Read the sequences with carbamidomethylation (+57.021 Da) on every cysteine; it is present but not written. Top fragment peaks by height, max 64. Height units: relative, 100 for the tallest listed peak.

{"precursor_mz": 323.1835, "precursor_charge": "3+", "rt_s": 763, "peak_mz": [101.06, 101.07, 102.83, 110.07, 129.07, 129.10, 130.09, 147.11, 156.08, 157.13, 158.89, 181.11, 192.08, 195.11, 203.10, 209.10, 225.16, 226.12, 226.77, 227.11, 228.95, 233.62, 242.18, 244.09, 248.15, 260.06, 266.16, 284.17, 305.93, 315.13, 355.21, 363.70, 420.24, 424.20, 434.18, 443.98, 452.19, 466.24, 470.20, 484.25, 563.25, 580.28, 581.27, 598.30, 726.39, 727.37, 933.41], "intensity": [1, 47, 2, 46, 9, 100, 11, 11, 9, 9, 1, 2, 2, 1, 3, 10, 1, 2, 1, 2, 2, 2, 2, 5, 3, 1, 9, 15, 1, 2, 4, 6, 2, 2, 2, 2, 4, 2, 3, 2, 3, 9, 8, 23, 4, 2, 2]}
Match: GALKNEAHK
Confidence: almost certain, 99%
Elemental formula: C41H70N14O13
Precursor error: +4.1 ppm
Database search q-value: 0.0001
Marked peaks: 147.11 (y(1)); 284.17 (y(2)); 355.21 (y(3)); 484.25 (y(4)); 598.30 (y(5)); 726.39 (y(6)); 363.70 (y(6)²⁺); 420.24 (y(7)²⁺); 129.07 (b(2)); 129.10 (y(1)-H2O); 130.09 (y(1)-NH3); 266.16 (y(2)-H2O); 466.24 (y(4)-H2O); 233.62 (y(4)-H2O²⁺); 580.28 (y(5)-H2O); 581.27 (y(5)-NH3); 101.07 (a(2)); 181.11 (AH-CO internal); 209.10 (AH internal); 244.09 (NE internal); 315.13 (NEA internal); 452.19 (NEAH internal); 110.07 (immonium H)

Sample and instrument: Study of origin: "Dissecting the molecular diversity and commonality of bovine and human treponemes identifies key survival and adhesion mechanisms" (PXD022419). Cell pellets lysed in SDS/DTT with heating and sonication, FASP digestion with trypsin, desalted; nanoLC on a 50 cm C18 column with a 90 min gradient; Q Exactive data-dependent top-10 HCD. Digestion: trypsin. These spectra were measured on Q Exactive.